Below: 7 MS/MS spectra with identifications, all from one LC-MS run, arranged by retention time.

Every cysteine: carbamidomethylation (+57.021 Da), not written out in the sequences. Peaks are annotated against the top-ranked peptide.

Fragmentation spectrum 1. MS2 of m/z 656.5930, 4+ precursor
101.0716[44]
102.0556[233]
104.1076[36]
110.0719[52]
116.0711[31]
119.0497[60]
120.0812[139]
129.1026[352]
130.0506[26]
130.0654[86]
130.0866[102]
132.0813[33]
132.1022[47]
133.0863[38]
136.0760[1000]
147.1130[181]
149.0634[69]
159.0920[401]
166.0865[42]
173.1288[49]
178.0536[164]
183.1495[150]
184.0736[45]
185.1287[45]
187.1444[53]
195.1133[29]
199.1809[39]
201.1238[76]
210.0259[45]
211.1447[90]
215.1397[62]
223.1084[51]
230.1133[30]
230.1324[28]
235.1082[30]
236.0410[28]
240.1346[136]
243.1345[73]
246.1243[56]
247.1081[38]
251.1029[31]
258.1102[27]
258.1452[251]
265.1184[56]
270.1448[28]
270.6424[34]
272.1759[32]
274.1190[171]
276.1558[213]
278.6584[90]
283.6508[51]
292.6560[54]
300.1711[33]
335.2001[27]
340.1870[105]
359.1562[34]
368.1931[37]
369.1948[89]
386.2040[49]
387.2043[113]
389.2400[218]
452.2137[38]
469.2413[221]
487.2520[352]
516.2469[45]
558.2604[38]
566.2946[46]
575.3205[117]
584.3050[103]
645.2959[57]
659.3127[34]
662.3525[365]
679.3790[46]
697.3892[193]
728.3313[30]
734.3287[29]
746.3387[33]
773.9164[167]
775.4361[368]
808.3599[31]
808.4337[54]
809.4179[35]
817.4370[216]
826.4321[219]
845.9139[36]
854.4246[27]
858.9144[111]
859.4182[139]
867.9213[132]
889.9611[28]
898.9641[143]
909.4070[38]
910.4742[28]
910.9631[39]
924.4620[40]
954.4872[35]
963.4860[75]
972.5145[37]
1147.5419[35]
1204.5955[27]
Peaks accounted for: 147.1130: y1 +K, 276.1558: y2 +E, 389.2400: y3 +L, 575.3205: y4 +W, 662.3525: y5 +S, 775.4361: y6 +I, 773.9164: y14++, 817.4370: y15++ +S, 898.9641: y16++ +Y, 963.4860: y17++ +E, 258.1452: b2 +KE, 386.2040: b3 +Q, 487.2520: b4 +T, 584.3050: b5 +P, 292.6560: b5++, 697.3892: b6 +I, 826.4321: b7 +E, 867.9213: b16++, 924.4620: b17++ +I, 129.1026: y1-H2O, 130.0866: y1-NH3, 889.9611: y16-H2O++, 954.4872: y17-H2O++, 240.1346: b2-H2O, 368.1931: b3-H2O, 469.2413: b4-H2O, 566.2946: b5-H2O, 283.6508: b5-H2O++, 679.3790: b6-H2O, 858.9144: b16-H2O++, 173.1288: int(IS-CO), 183.1495: int(PI-CO), 187.1444: int(TI-CO), 201.1238: int(IS), 211.1447: int(PI), 215.1397: int(TI), 223.1084: int(YS-CO), 230.1133: int(QT), 243.1345: int(IE), 246.1243: int(SW-CO), 251.1029: int(YS), 258.1102: int(EQ), 272.1759: int(WL-CO), 274.1190: int(SW), 300.1711: int(WL), 340.1870: int(PIE), 359.1562: int(EQT), 369.1948: int(ISW-H2O), 387.2043: int(ISW), 516.2469: int(SWLE), 101.0716: imm(Q), 102.0556: imm(E), 136.0760: imm(Y), 159.0920: imm(W), 859.4182: b16-H2O++ 13C
ID: KEQTPIEYSGGRTADTIISWLEK selected as M+1 (98%)
Modified residues: none
Order taken from the database: K1-E2, G10-T16

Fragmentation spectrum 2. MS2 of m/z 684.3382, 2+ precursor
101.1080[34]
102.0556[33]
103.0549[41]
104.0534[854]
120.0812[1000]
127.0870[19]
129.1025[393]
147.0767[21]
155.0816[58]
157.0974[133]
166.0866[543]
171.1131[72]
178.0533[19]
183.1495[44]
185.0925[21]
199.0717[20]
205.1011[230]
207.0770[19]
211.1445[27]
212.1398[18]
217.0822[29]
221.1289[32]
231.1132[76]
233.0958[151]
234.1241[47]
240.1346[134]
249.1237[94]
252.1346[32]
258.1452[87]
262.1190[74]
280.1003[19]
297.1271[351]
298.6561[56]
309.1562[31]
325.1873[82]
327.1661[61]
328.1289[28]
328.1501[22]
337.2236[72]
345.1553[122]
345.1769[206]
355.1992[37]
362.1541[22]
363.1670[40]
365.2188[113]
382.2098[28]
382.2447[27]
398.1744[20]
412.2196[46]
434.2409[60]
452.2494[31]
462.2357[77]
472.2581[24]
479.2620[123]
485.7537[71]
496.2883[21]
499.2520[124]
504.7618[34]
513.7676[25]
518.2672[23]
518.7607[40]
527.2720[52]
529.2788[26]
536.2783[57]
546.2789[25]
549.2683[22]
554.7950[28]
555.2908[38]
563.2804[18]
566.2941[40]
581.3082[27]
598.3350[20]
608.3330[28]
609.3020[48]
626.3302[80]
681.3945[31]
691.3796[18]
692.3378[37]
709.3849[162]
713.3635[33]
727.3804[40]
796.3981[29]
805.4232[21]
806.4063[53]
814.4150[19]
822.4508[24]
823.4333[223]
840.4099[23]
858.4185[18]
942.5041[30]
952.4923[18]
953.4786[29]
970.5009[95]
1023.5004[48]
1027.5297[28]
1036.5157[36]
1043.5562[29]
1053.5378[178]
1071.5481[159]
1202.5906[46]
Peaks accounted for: 166.0866: y1 +F, 297.1271: y2 +M, 398.1744: y3 +T, 1023.5004: y9, 258.1452: b2 +KE, 345.1769: b3 +S, 499.2520: b5 +PG, 298.6561: b6++ +P, 709.3849: b7 +L, 355.1992: b7++, 823.4333: b8 +N, 412.2196: b8++, 970.5009: b9 +F, 485.7537: b9++, 1071.5481: b10 +T, 536.2783: b10++, 1202.5906: b11 +M, 240.1346: b2-H2O, 327.1661: b3-H2O, 328.1501: b3-NH3, 691.3796: b7-H2O, 805.4232: b8-H2O, 806.4063: b8-NH3, 952.4923: b9-H2O, 953.4786: b9-NH3, 1053.5378: b10-H2O, 527.2720: b10-H2O++, 101.1080: a1, 681.3945: a7, 942.5041: a9, 1043.5562: a10, 127.0870: int(PG-CO), 155.0816: int(PG), 157.0974: int(SP-CO), 183.1495: int(PL-CO), 185.0925: int(SP), 199.0717: int(ES-H2O), 205.1011: int(TM-CO), 211.1445: int(PL), 217.0822: int(ES), 221.1289: int(FT-CO), 231.1132: int(FT-H2O), 233.0958: int(TM), 234.1241: int(NF-CO), 249.1237: int(FT), 252.1346: int(PGP), 262.1190: int(NF), 325.1873: int(PLN), 345.1553: int(NFT-H2O), 363.1670: int(NFT), 365.2188: int(PGPL), 382.2098: int(GPLN), 472.2581: int(PLNF), 479.2620: int(PGPLN), 626.3302: int(PGPLNF), 102.0556: imm(E), 104.0534: imm(M), 120.0812: imm(F)
ID: KESPGPLNFTMF (99%)
Modified residues: none
Error: +2.0 ppm
Order taken from the database: K1-E2, P4-G5

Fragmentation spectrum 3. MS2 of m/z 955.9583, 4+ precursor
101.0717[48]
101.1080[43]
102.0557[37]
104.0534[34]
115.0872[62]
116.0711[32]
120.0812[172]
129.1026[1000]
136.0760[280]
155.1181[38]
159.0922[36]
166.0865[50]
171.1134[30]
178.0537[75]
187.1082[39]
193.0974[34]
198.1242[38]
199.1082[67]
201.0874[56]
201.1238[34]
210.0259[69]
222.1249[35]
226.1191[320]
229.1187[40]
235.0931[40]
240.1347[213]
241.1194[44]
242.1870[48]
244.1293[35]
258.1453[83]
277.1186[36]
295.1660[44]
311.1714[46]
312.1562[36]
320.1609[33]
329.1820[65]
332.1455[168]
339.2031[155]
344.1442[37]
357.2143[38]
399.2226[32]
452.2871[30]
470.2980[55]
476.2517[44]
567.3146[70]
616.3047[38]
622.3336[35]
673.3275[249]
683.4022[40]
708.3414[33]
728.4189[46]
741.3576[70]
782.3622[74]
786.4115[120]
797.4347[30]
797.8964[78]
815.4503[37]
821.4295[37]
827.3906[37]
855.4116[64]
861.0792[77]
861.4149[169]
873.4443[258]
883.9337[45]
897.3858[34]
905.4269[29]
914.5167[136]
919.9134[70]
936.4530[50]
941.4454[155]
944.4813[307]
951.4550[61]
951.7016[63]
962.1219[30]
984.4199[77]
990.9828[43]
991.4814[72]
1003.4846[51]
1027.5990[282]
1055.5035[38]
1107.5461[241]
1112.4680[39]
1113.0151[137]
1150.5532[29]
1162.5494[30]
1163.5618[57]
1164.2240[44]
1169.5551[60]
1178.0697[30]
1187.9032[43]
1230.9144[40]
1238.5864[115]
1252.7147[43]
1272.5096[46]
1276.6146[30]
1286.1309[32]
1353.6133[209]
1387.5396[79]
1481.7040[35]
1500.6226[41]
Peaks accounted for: 235.0931: y2 +TD, 332.1455: y3 +P, 616.3047: y5 +RQ, 673.3275: y6 +G, 786.4115: y7 +L, 873.4443: y8 +S, 944.4813: y9 +A, 1107.5461: y10 +Y, 1238.5864: y11 +M, 1353.6133: y12 +D, 1481.7040: y13 +K, 741.3576: y13++, 797.8964: y14++ +L, 855.4116: y15++ +D, 1164.2240: y30+++, 1187.9032: y31+++ +A, 1230.9144: y32+++ +E, 258.1453: b2 +KE, 329.1820: b3 +A, 476.2517: b4 +F, 708.3414: b6 +TM, 821.4295: b7 +I, 936.4530: b8 +D, 827.3906: b14++, 883.9337: b15++ +I, 941.4454: b16++ +D, 990.9828: b17++ +V, 1055.5035: b18++ +E, 1113.0151: b19++ +D, 1169.5551: b20++ +L, 861.0792: b22+++ +KD, 240.1347: b2-H2O, 241.1194: b2-NH3, 311.1714: b3-H2O, 312.1562: b3-NH3, 101.1080: a1, 171.1134: int(LG), 198.1242: int(QP-CO), 199.1082: int(PT), 201.0874: int(EA), 201.1238: int(SL), 226.1191: int(QP), 229.1187: int(ID), 242.1870: int(LK), 244.1293: int(KD), 320.1609: int(AFT), 344.1442: int(DVE), 357.2143: int(DLK), 101.0717: imm(Q), 102.0557: imm(E), 104.0534: imm(M), 120.0812: imm(F), 136.0760: imm(Y), 861.4149: b22+++ 13C, 991.4814: b17++ 13C
ID: KEAFTMIDQNRDGFIDVEDLKDMYASLGRQPTD selected as M+2 (99%)
Modified residues: none
Order taken from the database: T5-M6, Q9-F14, R29-Q30, T32-D33

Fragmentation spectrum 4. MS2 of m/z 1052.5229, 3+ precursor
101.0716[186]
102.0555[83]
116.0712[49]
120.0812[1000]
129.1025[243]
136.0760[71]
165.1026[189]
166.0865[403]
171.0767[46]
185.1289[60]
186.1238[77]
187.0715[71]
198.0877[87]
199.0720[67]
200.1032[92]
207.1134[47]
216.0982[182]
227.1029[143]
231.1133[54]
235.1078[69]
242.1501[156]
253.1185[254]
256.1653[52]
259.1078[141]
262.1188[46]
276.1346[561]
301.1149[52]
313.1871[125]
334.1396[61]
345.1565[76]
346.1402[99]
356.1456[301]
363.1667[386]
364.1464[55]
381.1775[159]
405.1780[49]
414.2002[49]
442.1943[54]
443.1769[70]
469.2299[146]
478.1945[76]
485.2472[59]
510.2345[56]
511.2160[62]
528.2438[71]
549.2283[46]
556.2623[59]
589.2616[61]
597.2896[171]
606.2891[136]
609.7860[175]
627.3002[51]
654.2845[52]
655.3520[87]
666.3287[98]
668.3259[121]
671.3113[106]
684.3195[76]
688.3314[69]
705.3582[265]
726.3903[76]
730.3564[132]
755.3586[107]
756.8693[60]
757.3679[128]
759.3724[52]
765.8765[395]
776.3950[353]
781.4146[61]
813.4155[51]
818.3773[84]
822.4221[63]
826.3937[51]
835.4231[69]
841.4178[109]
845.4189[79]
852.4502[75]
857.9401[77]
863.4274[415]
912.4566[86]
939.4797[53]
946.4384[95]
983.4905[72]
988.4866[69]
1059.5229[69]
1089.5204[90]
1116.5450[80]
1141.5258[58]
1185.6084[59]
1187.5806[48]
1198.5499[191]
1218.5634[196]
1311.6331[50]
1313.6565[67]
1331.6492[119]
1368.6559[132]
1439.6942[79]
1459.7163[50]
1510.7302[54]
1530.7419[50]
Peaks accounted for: 166.0865: y1 +F, 253.1185: y2 +S, 381.1775: y3 +Q, 528.2438: y4 +F, 1141.5258: y10, 1198.5499: y11 +G, 1311.6331: y12 +I, 1368.6559: y13 +G, 1439.6942: y14 +A, 1510.7302: y15 +A, 606.2891: b5, 705.3582: b6 +V, 776.3950: b7 +A, 863.4274: b8 +S, 1089.5204: b10 +PE, 1218.5634: b11 +E, 609.7860: b11++, 1331.6492: b12 +L, 666.3287: b12++, 1459.7163: b13 +Q, 730.3564: b13++, 1530.7419: b14 +A, 765.8765: b14++, 822.4221: b15++ +L, 857.9401: b16++ +A, 1313.6565: b26++, 235.1078: y2-H2O, 363.1667: y3-H2O, 364.1464: y3-NH3, 510.2345: y4-H2O, 511.2160: y4-NH3, 442.1943: b4-NH3, 589.2616: b5-NH3, 688.3314: b6-NH3, 759.3724: b7-NH3, 845.4189: b8-H2O, 756.8693: b14-H2O++, 757.3679: b14-NH3++, 813.4155: b15-H2O++, 185.1289: int(AL), 186.1238: int(GK), 187.0715: int(GE), 198.0877: int(QS-H2O), 200.1032: int(QA), 216.0982: int(QS), 227.1029: int(PE), 242.1501: int(LQ), 256.1653: int(ALA), 262.1188: int(NF), 276.1346: int(FQ), 313.1871: int(LQA), 334.1396: int(GEF), 356.1456: int(PEE), 405.1780: int(EFQ), 443.1769: int(SPEE), 469.2299: int(PEEL), 478.1945: int(SENF), 597.2896: int(PEELQ), 668.3259: int(PEELQA), 101.0716: imm(Q), 102.0555: imm(E), 120.0812: imm(F)
ID: KSENFVASPEELQALAAGIGKNNAGEFQSF selected as M+2 (99%)
Modified residues: none
From protein: Profilin (BOX15_Mlig021957g1, A0A267E4Y7)
Order taken from the database: K1-F5, P9-E10, K21-E26

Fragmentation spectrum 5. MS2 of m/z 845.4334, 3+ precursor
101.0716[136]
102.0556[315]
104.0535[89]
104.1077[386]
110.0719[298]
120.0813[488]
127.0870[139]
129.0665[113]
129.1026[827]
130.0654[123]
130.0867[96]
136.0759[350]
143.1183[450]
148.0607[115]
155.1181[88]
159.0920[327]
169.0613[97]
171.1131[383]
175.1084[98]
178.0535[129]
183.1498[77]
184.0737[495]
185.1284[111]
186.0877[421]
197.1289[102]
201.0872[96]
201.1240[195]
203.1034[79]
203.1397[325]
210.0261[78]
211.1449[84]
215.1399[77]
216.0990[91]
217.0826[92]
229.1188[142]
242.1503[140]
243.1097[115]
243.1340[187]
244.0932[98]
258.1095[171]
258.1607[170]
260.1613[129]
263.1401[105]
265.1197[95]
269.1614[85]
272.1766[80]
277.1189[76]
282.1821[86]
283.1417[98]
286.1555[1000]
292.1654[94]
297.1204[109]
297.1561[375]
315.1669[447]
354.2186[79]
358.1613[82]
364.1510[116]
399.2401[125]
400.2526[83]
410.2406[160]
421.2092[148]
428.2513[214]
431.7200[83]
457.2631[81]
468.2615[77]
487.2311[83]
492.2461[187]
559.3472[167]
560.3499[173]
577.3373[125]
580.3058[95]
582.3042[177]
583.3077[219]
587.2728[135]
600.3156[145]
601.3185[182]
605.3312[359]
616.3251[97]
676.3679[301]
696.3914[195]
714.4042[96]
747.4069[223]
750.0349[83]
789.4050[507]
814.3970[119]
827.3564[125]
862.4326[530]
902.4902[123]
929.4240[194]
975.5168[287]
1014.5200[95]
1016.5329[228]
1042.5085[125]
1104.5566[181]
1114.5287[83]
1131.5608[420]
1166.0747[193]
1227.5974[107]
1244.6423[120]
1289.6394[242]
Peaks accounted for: 203.1397: y2 +LA, 260.1613: y3 +G, 789.4050: y8, 902.4902: y9 +L, 1016.5329: y10 +N, 1131.5608: y11 +D, 1244.6423: y12 +I, 292.1654: b2 +KY, 421.2092: b3 +E, 492.2461: b4 +A, 605.3312: b5 +L, 676.3679: b6 +A, 747.4069: b7 +A, 862.4326: b8 +D, 431.7200: b8++, 975.5168: b9 +L, 1104.5566: b10 +E, 1289.6394: b12 +GQ, 1166.0747: b22++, 185.1284: y2-H2O, 242.1503: y3-H2O, 1114.5287: y11-NH3, 577.3373: a5, 243.1097: int(NAG), 258.1095: int(AAD), 358.1613: int(DLE), 364.1510: int(YEA), 101.0716: imm(Q), 102.0556: imm(E), 104.0535: imm(M), 136.0759: imm(Y)
ID: KYEALAADLEGQIDNLGRMNAGLA selected as M+1 (99%)
Modified residues: none
Order taken from the database: K1-Y2, G11-Q12, G17-A21, L23-A24

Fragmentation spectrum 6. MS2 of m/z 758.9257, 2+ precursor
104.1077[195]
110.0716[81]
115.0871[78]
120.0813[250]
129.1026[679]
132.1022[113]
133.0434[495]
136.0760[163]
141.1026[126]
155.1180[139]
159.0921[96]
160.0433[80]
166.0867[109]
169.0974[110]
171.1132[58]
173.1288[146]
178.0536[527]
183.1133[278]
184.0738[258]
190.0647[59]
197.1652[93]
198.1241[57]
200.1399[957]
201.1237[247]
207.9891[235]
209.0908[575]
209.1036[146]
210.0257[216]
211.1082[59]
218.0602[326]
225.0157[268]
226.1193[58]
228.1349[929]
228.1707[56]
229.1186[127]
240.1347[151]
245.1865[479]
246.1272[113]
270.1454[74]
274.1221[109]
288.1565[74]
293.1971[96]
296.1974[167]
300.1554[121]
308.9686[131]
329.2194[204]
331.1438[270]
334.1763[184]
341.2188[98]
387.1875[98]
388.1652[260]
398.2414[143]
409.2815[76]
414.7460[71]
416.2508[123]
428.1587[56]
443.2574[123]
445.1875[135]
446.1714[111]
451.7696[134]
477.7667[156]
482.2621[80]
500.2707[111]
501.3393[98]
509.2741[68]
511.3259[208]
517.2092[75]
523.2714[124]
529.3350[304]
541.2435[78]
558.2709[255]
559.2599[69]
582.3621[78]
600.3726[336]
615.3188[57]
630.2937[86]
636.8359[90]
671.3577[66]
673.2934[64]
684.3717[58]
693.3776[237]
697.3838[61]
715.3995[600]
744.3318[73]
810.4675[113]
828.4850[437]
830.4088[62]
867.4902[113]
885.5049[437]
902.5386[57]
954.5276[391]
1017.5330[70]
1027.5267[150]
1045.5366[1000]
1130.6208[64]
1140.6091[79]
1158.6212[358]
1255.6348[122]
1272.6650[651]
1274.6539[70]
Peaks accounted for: 132.1022: y1 +L, 245.1865: y2 +I, 329.2194: b3 +KSL, 416.2508: b4 +S, 529.3350: b5 +L, 600.3726: b6 +A, 715.3995: b7 +D, 828.4850: b8 +L, 414.7460: b8++, 885.5049: b9 +G, 443.2574: b9++, 1045.5366: b10 +C, 523.2714: b10++, 1158.6212: b11 +L, 1272.6650: b12 +N, 636.8359: b12++, 693.3776: b13++ +I, 341.2188: y3-H2O, 615.3188: y5-NH3, 198.1241: b2-H2O, 398.2414: b4-H2O, 511.3259: b5-H2O, 582.3621: b6-H2O, 697.3838: b7-H2O, 810.4675: b8-H2O, 867.4902: b9-H2O, 1027.5267: b10-H2O, 1140.6091: b11-H2O, 1255.6348: b12-NH3, 684.3717: b13-H2O++, 501.3393: a5, 1130.6208: a11, 270.1454: int(SLS-H2O), 288.1565: int(SLS), 300.1554: int(LAD), 331.1438: int(LGC), 387.1875: int(SLAD), 388.1652: int(CLN), 445.1875: int(GCLN), 446.1714: int(DLGC), 133.0434: imm(C(cam))
ID: KSLSLADLGCLNIL (99%)
Modified residues: only the fixed ones
Error: +2.5 ppm
Order taken from the database: K1-L3

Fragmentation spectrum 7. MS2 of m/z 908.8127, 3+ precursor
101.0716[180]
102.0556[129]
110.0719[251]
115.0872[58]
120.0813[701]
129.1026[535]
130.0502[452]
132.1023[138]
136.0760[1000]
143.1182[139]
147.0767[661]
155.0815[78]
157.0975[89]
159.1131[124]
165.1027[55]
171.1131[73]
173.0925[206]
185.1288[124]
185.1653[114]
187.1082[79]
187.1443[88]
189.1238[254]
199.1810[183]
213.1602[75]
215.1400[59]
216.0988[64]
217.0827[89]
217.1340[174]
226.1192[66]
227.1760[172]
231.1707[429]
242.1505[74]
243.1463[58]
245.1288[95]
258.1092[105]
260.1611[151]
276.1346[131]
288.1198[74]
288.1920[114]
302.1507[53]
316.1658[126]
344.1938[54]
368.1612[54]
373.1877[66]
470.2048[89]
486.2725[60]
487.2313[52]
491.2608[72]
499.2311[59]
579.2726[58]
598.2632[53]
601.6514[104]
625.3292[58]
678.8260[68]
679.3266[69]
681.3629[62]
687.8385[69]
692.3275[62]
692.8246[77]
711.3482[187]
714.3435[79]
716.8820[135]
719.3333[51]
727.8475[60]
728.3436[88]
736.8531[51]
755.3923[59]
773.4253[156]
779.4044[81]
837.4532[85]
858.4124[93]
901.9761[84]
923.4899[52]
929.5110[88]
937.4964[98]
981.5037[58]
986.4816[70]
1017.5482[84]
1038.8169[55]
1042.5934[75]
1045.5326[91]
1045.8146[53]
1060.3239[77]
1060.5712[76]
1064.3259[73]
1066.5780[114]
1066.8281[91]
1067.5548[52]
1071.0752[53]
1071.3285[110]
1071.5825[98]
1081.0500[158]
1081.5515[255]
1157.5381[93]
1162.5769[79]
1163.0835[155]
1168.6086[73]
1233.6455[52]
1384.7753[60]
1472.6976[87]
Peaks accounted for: 132.1023: y1 +L, 189.1238: y2 +G, 288.1920: y3 +V, 173.0925: b3++ +KTD, 681.3629: b12++, 716.8820: b13++ +A, 773.4253: b14++ +L, 837.4532: b15++ +Q, 901.9761: b16++ +E, 937.4964: b17++ +A, 1045.5326: b19++ +SE, 1081.0500: b20++ +A, 1162.5769: b21++ +Y, 171.1131: y2-H2O, 288.1198: int(EAS), 101.0716: imm(Q), 102.0556: imm(E), 120.0813: imm(F), 136.0760: imm(Y), 1081.5515: b20++ 13C, 1163.0835: b21++ 13C
ID: KTDLRFQSSAVQALQEASEAYLVGL (99%)
Modified residues: none
Error: +1.2 ppm
Order taken from the database: K1-D3, L4-Q12, S18-E19

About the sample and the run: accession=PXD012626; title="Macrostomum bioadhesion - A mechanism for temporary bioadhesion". Species sampled: Macrostomum lignano. Footprint, tail tissue or PNA pull-down proteins reduced (DTT), alkylated (iodoacetamide), digested with trypsin, chymotrypsin, V8, LysC or LysN, ZipTip C18 cleanup; nano-HPLC C18 column coupled to Q Exactive. The sample: strain: DV1; material: tail tissue; extract: deglycosylated. The digestion used Lys-N. Run on Q Exactive, fragmented with HCD.